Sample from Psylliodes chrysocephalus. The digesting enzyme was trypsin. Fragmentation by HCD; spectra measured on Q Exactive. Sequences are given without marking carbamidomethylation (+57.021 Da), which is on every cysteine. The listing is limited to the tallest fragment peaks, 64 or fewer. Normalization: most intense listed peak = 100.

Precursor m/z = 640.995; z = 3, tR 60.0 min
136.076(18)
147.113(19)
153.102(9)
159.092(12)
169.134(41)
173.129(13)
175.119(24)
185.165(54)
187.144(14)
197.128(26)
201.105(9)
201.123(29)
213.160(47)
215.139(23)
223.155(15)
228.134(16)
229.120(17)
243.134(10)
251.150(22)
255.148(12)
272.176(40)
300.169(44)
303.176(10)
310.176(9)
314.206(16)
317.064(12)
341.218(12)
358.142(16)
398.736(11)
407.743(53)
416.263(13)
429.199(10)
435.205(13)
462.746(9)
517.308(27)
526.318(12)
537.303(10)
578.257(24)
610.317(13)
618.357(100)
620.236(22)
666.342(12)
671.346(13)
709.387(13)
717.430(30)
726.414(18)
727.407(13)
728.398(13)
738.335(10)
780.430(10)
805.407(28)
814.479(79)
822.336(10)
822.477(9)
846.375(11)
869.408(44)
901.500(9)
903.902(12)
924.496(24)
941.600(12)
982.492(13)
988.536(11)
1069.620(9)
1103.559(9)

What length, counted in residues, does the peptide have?
A total of 17 residues.

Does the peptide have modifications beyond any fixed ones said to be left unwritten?
No, none to report.

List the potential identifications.
1. VLTPMEFDSSPVTTIQR - secure

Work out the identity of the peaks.
175.119 (y1), 185.165 (a2), 213.160 (b2), 303.176 (y2), 314.206 (b3), 358.142 (int PME), 398.736 (y7-H2O 2+), 407.743 (y7 2+), 416.263 (y3), 517.308 (y4), 618.357 (y5), 620.236 (int PMEFD), 671.346 (b6), 717.430 (y6), 814.479 (y7), 901.500 (y8), 988.536 (y9), 1103.559 (y10)

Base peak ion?
m/z 618.357 represents y5, namely the last 5 residues (TTIQR), charge 1+.

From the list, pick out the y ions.
y1, y2, y3, y4, y5, y6, y7, y8, y9 and y10.

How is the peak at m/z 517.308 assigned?
For m/z 517.308, the assignment is y4: the last 4 residues (TIQR), charge 1+.

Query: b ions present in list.
b2, b3 and b6.